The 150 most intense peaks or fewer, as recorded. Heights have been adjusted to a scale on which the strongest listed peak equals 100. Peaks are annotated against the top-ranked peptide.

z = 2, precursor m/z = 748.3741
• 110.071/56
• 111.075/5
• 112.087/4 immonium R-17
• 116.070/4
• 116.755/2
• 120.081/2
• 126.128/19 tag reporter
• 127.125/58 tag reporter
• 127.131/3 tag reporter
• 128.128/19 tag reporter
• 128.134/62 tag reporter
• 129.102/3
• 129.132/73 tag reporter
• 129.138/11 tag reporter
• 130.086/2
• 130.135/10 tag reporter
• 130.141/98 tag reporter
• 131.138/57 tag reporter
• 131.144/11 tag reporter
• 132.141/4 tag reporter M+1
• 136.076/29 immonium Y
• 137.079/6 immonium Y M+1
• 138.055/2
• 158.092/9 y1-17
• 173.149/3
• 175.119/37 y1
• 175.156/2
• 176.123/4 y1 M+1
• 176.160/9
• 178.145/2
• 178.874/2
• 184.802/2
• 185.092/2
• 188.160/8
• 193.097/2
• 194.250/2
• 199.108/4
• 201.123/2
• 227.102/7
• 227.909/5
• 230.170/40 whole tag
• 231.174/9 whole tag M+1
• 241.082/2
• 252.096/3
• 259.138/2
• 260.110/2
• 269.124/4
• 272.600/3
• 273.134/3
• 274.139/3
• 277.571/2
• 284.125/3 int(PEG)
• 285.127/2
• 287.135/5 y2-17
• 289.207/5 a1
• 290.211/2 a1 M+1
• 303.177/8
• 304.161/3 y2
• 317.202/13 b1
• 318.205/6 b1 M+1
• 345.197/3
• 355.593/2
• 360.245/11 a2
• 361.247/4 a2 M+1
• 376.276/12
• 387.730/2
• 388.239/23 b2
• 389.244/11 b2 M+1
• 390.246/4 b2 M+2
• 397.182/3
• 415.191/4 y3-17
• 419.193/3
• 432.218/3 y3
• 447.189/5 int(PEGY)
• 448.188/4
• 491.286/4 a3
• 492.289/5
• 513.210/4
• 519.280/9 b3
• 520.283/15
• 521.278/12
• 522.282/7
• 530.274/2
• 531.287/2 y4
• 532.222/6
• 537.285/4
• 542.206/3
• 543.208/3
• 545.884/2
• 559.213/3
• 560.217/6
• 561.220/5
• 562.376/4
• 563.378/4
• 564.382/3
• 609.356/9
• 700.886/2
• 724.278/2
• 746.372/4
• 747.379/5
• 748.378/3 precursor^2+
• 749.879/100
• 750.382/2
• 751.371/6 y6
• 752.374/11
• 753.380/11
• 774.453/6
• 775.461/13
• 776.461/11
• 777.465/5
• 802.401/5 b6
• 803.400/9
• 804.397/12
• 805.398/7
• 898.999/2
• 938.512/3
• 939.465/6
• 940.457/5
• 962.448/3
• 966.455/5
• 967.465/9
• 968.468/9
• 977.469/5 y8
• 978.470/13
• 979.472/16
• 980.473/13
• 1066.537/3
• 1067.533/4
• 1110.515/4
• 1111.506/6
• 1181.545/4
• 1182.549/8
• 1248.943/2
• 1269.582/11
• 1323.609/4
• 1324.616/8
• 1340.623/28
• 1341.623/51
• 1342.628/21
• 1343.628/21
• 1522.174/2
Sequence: (+229.16)-SAMPEGYVQER (prob. 99%)
Mods: a TMT 6/10/11-plex tag on the N-terminus; Chemical formula: C61[13C]4H103N16[15N]O21S; Mass error: -0.2 ppm; Matched intensity: 48%; Bonds covered: 9 of 10; Source protein: Green fluorescent protein (GFP, P42212); Residues: 86-96; Stretches of unproven order: P4-E5

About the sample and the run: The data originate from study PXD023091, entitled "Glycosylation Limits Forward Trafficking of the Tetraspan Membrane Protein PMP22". The sample analysed here came from Homo sapiens. Sample details: strain: HEK293; material: cell lysate; treatment: anti-myc co-immunoprecipitation (PMP22 bait); extract: anti-myc immunoprecipitate; method: TMT 6-plex, MudPIT LC-MS/MS. enzyme=trypsin. The data were collected using HCD fragmentation.